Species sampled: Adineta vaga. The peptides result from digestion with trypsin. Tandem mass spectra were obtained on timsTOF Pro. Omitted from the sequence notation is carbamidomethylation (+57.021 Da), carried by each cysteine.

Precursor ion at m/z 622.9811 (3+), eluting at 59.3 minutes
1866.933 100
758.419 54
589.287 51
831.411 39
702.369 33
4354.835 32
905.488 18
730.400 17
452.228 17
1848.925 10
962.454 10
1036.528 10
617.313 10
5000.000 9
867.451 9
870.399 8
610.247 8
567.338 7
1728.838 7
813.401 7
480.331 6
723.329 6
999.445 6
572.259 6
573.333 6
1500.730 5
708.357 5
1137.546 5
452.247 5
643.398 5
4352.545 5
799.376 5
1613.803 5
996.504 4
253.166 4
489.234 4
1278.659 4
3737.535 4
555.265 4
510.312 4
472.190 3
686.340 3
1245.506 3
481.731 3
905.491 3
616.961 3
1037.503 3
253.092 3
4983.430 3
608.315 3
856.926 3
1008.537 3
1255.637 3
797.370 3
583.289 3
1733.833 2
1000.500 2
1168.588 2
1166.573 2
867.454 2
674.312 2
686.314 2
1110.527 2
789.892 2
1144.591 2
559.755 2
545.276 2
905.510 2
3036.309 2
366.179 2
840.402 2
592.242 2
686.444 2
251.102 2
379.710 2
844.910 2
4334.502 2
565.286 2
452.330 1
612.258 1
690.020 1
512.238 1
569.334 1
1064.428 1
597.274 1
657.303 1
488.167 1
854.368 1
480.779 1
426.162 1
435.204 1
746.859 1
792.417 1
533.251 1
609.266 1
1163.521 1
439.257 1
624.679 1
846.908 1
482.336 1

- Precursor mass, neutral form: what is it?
  Subtract 1.00728 from the m/z and multiply the result by 3: 1865.921 Da.

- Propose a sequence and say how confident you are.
  1. LRPIYDFMEIHNYR (99%)

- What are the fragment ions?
  253.17 b2-NH3+; 379.71 b6++; 435.20 y3-NH3+; 452.23 y3+; 480.33 b4+; 481.73 y7++; 489.23 int(PIYD); 533.25 y12+++; 555.27 y8++; 572.26 y4-NH3+; 583.29 b9++; 589.29 y4+; 617.31 precursor-NH3+++; 643.40 b5+; 702.37 y5+; 708.36 b11++; 758.42 b6+; 799.38 y12++; 813.40 y6-H2O+; 831.41 y6+; 846.91 b13++; 905.49 b7+; 962.45 y7+; 1008.54 a8+; 1036.53 b8+; 1278.66 b10+; 1866.93 precursor+